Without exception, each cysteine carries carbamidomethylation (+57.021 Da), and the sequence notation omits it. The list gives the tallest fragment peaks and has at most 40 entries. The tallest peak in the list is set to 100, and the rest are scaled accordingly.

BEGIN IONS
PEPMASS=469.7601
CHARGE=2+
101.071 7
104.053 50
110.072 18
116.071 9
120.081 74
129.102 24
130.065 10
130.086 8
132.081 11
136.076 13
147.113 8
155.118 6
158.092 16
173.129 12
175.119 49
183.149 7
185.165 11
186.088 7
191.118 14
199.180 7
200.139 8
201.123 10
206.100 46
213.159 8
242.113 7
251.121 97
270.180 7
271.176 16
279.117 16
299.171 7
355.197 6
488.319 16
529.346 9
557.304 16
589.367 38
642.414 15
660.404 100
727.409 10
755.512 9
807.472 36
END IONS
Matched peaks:
m/z 175.12: y1
m/z 488.32: y4
m/z 589.37: y5
m/z 660.40: y6
m/z 807.47: y7
m/z 279.12: b2
m/z 158.09: y1-NH3
m/z 271.18: y2-NH3
m/z 251.12: a2
m/z 173.13: int. SI-CO
m/z 201.12: int. SI
m/z 104.05: imm. M
m/z 120.08: imm. F
Peptide: MFATSILR
Match confidence: 99%
Formula: C42H71N11O11S
Precursor mass error: +0.1 ppm
Explained intensity: 63%
Backbone bonds with an ion: 5 of 7
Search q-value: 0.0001
Species: Neurospora crassa
Residues the ladder does not order: S5-L7

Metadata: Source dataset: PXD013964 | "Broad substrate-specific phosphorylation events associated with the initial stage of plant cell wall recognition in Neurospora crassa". In terms of species, the sample is from Neurospora crassa. Recorded for this sample: strain: FGSC 2489; genotype: wild type; medium: Vogel's salts, pre-grown on 2% sucrose; treatment: glucomannodextrins; dose: 2 mM; time: 2 minute. Proteolysis: trypsin. The instrument was Q Exactive.